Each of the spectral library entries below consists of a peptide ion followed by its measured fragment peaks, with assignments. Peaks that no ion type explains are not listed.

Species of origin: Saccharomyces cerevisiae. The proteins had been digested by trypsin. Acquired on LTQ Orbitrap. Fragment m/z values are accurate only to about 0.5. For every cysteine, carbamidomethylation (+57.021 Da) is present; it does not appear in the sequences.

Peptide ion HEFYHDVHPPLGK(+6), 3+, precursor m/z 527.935
249.1 8 b_2-H2O
267.1 11 b_2
327.7 13 y_6²⁺
377.4 42 y_7²⁺
396.3 5 b_3-H2O
415.3 37 b_6²⁺
420.4 5 y_4
434.8 7 y_8²⁺
464.8 21 b_7²⁺
499.2 33 y_5-H2O
503.7 20 y_9²⁺
517.4 100 y_5
518.5 44 y_5+i
577.3 6 b_4
585.1 9 y_10²⁺
654.4 15 y_6
658.3 31 y_11²⁺
714.1 23 y_12-H2O²⁺ or b_5
722.8 18 y_12²⁺
753.6 6 y_7
829.3 46 b_6
830.4 18 b_6+i
928.5 25 b_7
929.5 14 b_7+i
1065.5 5 b_8
Confidence: high